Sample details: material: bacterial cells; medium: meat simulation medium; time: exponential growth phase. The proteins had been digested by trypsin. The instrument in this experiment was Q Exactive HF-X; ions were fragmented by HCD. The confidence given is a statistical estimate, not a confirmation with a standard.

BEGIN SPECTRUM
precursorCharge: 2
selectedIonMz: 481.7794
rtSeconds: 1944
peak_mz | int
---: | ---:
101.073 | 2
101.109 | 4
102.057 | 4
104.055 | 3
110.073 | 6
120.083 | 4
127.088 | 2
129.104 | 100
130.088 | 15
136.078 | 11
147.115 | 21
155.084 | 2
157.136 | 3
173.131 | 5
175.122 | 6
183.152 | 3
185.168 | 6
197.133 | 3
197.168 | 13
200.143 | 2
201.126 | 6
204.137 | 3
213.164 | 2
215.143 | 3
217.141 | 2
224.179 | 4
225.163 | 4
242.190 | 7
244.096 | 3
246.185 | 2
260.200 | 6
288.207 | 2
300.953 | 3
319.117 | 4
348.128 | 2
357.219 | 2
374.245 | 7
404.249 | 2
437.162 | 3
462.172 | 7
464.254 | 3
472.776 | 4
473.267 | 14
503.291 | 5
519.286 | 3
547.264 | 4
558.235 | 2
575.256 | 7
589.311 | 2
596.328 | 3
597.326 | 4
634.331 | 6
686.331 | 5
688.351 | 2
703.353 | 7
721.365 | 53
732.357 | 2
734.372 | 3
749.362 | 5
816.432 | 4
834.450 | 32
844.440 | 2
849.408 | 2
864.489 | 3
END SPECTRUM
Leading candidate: KLSMENIK
Estimated confidence: confident
Modifications: none | Formula: C41H75N11O13S | Theoretical neutral mass: 961.5267 Da | Mass error: +18.3 ppm | Organism: Brochothrix thermosphacta | Observed mass: 961.544 Da | Order not shown by the fragments: none
Matched peaks:
mz,ion
147.115,y1
260.200,y2
374.245,y3
503.291,y4
634.331,y5
721.365,y6
834.450,y7
242.190,b2
589.311,b5
703.353,b6
816.432,b7
129.104,y1-H2O
130.088,y1-NH3
357.219,y3-NH3
224.179,b2-H2O
225.163,b2-NH3
686.331,b6-NH3
101.109,a1
472.776,prec-H2O++
473.267,prec-NH3++
173.131,internal-LS-CO
201.126,internal-LS
244.096,internal-EN
348.128,internal-SME
462.172,internal-SMEN
102.057,imm. E
104.055,imm. M